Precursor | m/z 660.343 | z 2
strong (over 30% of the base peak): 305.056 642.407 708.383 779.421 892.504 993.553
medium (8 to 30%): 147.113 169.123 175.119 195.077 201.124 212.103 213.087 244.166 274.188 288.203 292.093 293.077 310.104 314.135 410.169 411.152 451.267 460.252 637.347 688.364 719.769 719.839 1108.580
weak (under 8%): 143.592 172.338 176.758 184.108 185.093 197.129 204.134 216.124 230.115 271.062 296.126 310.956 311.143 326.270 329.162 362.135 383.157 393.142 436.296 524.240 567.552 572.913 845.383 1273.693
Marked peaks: y1 +R at 175.12, y2 +L at 288.20, y3 +Y at 451.27, y4 +W at 637.35, y5 +A at 708.38, y6 +A at 779.42, y7 +I at 892.50, y8 +T at 993.55, y9 +D at 1108.58, b2 +NP at 212.10, b2-NH3 at 195.08, b3-NH3 at 310.10, b4-H2O at 410.17, b4-NH3 at 411.15, b5-NH3 at 524.24, a2 at 184.11, int. PD-CO at 185.09, int. PD at 213.09, int. PDT-H2O at 296.13, int. PDT at 314.14, int. AAW at 329.16
Best match: NPDTIAAWYLR
Match probability: 99%
Mods: none
Molecular formula: C61H90N16O17
Theoretical neutral mass: 1318.6670 Da
Intensity explained: 56%
Bond coverage: 9 of 10
From protein: Coagulation factor V (F5, O88783)
Taxon: Mus musculus
Observed mass: 1318.671 Da

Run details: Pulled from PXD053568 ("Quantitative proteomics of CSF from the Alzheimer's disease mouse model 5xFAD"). organism=Mus musculus. The sample: material: cerebrospinal fluid. Proteolytic enzyme: trypsin. Data were collected with HCD fragmentation on Q Exactive HF.